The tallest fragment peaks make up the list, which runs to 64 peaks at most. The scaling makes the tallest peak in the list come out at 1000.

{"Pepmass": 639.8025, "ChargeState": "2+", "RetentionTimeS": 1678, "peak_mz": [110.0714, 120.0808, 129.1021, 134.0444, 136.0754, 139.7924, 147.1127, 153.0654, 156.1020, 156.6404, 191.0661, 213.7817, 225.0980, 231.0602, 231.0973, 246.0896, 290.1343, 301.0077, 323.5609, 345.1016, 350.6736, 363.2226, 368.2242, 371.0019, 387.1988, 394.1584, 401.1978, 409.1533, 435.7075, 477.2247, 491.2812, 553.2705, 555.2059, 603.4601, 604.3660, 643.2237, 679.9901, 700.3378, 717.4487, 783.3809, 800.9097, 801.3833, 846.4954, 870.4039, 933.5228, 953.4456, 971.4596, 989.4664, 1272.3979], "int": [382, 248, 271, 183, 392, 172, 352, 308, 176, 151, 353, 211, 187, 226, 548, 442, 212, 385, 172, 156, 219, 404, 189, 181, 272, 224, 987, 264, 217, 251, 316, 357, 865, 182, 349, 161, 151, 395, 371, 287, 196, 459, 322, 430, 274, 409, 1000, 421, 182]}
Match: HSK[Lactyl]QFTSTVGD
Confidence in the match: good, 90%
Not ruled out: none close
PTMs: lactylation on K3
Molecular formula: C54H83N15O21
Monoisotopic mass: 1277.5888 Da
Precursor mass error: +1.3 ppm
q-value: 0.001
Observed mass: 1277.590 Da
Termini: one end was not made by the enzyme
Stretches of unproven order: H1-S2, K3-Q4, S7-T8
Matched peaks: 134.0444 -> y1; 191.0661 -> y2; 290.1343 -> y3; 225.0980 -> b2; 553.2705 -> b4; 700.3378 -> b5; 350.6736 -> b5^2; 801.3833 -> b6; 401.1978 -> b6^2; 989.4664 -> b8; 783.3809 -> b6-H2O; 870.4039 -> b7-H2O; 435.7075 -> b7-H2O^2; 971.4596 -> b8-H2O; 110.0714 -> imm(H); 120.0808 -> imm(F)

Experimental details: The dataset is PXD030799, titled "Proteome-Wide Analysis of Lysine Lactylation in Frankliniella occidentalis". Source organism: Frankliniella sp. BIOUG14947-G11. Sample details: material: whole insect; extract: anti-lactyllysine immunoaffinity enrichment. Proteins were digested with trypsin. Instrument used: Q Exactive HF. Fragmentation used: HCD.